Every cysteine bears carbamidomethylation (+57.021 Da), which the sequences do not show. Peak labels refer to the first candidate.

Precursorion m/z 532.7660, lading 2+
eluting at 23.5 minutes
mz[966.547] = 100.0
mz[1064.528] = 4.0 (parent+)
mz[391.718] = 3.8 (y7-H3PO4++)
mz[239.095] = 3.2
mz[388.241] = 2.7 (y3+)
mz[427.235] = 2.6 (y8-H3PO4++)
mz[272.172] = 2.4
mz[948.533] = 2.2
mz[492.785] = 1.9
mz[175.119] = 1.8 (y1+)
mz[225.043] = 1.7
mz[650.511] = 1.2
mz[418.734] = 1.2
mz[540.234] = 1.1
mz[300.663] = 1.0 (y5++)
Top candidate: IALS[Phospho]PDRGR
Match probability: 90%
Modifications: phosphorylation on S4
Chemical formula: C41H74N15O16P
Theoretical neutral mass: 1063.5176 Da
Intensity explained: 12%
Cleavages seen: 3 of 8
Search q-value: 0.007
Measured neutral mass: 1063.517 Da
Order not fixed by the main ion series: I1-S4, P5-D6, R7-G8

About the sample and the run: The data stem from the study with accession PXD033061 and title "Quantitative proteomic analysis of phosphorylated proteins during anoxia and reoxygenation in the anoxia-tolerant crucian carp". Sample organism: Carassius carassius. The sample: material: brain; extract: phosphopeptides (TiO2 enrichment). The digesting enzyme was trypsin. Run on Q Exactive.